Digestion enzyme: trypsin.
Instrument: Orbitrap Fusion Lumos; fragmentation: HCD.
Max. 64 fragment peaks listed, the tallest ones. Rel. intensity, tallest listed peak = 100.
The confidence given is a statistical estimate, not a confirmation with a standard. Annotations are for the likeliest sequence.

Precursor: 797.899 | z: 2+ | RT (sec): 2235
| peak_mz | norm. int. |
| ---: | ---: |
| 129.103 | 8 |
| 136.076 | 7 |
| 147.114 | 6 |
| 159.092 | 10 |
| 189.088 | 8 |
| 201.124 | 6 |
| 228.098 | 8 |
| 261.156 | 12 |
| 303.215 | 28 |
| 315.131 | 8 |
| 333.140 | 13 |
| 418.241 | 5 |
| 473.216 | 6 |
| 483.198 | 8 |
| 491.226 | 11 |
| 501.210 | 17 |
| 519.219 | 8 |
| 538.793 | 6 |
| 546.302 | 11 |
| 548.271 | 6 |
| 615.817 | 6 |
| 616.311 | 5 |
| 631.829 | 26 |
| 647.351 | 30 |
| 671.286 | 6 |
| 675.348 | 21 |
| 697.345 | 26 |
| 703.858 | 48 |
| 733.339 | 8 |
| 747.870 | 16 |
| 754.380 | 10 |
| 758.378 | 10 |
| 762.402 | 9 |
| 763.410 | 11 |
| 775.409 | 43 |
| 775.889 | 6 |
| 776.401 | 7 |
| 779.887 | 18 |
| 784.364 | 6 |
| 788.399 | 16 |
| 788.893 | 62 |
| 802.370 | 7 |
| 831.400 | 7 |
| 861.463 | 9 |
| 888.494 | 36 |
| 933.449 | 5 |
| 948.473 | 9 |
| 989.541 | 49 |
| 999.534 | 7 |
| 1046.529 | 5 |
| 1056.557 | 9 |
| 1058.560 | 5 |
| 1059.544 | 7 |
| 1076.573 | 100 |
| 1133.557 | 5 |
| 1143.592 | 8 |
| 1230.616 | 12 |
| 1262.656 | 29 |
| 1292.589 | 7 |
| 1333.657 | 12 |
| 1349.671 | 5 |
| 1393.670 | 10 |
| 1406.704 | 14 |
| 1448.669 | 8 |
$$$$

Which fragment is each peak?
129.103 -> y1-H2O | 147.114 -> y1 | 159.092 -> imm W | 189.088 -> b2 | 228.098 -> b3-H2O | 303.215 -> y2 | 315.131 -> b4-H2O | 333.140 -> b4 | 418.241 -> y3 | 491.226 -> a5 | 501.210 -> b5-H2O | 519.219 -> b5 | 538.793 -> y9^2+ | 546.302 -> y4 | 631.829 -> y10^2+ | 647.351 -> y5 | 675.348 -> y11^2+ | 703.858 -> y12^2+ | 754.380 -> y13^2+ | 758.378 -> y6-NH3 | 775.409 -> y6 | 788.893 -> precursor-H2O^2+ | 802.370 -> b8-H2O | 888.494 -> y7 | 989.541 -> y8 | 1058.560 -> y9-H2O | 1059.544 -> y9-NH3 | 1076.573 -> y9 | 1262.656 -> y10 | 1292.589 -> b12 | 1349.671 -> y11 | 1406.704 -> y12 | 1448.669 -> b13

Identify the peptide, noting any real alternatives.
STGSWSTLQTQDRK (confident, 99%)

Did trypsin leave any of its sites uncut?
1 missed: after R13.

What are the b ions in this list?
b2, b4, b5, b12 and b13.